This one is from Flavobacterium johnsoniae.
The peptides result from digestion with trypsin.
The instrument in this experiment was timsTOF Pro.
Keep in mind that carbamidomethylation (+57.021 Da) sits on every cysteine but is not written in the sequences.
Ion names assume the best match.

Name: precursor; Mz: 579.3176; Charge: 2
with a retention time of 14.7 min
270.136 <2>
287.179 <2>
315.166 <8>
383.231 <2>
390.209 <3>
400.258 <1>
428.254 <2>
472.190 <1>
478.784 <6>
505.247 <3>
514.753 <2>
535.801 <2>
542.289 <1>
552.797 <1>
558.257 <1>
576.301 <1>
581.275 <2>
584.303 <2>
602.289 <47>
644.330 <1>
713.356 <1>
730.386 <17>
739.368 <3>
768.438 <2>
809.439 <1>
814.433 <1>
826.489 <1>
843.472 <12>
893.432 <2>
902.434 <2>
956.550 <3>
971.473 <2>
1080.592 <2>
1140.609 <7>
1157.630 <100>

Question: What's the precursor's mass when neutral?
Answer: The value is 1156.621 Da, the product of (m/z − 1.00728) and 2.

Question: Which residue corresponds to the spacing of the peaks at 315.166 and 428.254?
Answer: The match is leucine or isoleucine (L/I): gap 113.088, residue mass 113.084.

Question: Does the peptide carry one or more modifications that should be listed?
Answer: No modification to report.

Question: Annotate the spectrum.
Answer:
ion	m/z
p	1157.630
y5	602.289
y6	730.386
y7	843.472
b3	315.166
y8^2	478.784
y8	956.550
y3	390.209
b7	768.438
b4	428.254
y9^2	535.801
a4	400.258
y6-NH3	713.356

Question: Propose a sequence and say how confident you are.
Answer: SNLLKPDNTR
Est. probability: 99%
Lower-ranked matches: none in contention

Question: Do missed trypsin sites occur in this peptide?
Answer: No missed cleavages.